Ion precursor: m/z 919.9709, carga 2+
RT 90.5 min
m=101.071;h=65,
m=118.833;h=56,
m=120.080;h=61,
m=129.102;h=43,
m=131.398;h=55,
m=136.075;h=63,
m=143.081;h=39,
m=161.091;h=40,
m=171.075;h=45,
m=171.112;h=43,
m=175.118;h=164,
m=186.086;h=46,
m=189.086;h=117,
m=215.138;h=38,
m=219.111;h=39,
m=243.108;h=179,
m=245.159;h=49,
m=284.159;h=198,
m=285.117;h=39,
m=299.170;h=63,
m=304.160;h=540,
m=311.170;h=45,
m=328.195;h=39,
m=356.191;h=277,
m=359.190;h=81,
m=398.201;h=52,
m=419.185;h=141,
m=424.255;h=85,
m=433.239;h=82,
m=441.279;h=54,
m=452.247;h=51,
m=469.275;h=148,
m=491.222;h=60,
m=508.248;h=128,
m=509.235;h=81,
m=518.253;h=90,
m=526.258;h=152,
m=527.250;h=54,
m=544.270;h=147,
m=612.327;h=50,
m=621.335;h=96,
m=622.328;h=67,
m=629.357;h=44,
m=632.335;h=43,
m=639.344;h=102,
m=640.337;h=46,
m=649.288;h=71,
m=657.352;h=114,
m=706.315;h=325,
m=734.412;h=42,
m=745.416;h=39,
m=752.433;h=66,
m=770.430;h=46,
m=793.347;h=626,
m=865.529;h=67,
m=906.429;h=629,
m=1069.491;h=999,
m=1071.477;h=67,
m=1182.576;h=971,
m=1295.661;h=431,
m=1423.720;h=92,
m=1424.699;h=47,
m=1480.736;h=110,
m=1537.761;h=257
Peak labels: 175.118 y1 +R | 304.160 y2 +E | 419.185 y3 +D | 518.253 y4 +V | 649.288 y5 +M | 706.315 y6 +G | 793.347 y7 +S | 906.429 y8 +L | 1069.491 y9 +Y | 1182.576 y10 +L | 1295.661 y11 +I | 1423.720 y12 +Q | 1480.736 y13 +G | 1537.761 y14 +G | 189.086 b2 +ST | 359.190 b4 +IG | 544.270 b6 +GQ | 657.352 b7 +I | 770.430 b8 +L | 171.075 b2-H2O | 284.159 b3-H2O | 398.201 b5-H2O | 526.258 b6-H2O | 639.344 b7-H2O | 752.433 b8-H2O | 161.091 a2 | 629.357 a7 | 171.112 internal IG | 186.086 internal GQ | 215.138 internal TI | 243.108 internal GGQ | 299.170 internal GQI | 356.191 internal IGGQ | 101.071 imm Q | 136.075 imm Y
Possible sequences:
- STIGGQILYLSGMVDER (prob. 99%)
Calculated monoisotopic mass: 1837.9244 Da | Precursor error: +1.5 ppm | Matched intensity: 81% | Bond coverage: 15 of 16 | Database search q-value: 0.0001

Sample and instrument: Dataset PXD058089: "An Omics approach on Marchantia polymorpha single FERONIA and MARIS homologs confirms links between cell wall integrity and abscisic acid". Sample organism: Marchantia polymorpha. The sample: run type: fraction series; material: thallus with rhizoids; pooled conditions: Tak-1, Tak-2, Mpfer-1, Mpmri-1; extract: strong cation exchange fractionation; fraction: SCX fraction 7. The proteins were cleaved with trypsin. These are HCD spectra acquired on Q Exactive Plus.